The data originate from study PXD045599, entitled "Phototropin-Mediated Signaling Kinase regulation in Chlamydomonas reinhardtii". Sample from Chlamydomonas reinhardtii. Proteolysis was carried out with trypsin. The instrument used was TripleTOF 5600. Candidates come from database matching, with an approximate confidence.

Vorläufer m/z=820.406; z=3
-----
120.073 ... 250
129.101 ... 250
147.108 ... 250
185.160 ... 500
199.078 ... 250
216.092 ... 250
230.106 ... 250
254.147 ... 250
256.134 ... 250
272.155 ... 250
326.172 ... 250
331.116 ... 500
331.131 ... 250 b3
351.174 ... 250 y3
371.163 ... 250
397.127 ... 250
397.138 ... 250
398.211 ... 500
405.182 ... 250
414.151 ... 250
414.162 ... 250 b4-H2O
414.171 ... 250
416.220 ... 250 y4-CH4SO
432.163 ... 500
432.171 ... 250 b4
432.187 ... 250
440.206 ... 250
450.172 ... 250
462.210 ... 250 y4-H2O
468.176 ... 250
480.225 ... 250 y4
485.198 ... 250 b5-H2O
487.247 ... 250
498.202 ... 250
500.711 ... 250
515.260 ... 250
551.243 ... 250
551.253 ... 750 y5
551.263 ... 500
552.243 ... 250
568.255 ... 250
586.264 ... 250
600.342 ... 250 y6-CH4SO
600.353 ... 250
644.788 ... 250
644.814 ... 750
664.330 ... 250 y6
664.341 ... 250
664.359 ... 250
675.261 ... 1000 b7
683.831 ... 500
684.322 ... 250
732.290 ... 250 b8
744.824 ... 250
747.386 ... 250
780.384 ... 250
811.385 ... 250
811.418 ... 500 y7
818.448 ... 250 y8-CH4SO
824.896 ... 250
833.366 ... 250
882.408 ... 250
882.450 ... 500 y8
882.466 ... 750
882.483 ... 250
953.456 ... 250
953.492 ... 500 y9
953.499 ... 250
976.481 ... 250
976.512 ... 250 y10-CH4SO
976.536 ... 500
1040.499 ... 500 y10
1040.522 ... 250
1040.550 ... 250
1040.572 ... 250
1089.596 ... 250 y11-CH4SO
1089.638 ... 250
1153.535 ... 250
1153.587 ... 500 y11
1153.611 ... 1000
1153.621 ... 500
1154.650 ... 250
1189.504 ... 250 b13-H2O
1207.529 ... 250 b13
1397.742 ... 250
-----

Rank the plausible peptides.
1. TNDTAGDGTTTATVLSAAFIAEGM[Oxidation]K, 99%

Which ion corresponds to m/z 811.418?
At m/z 811.418 the ion is y7, which denotes the last 7 residues (FIAEGMK), charge 1+.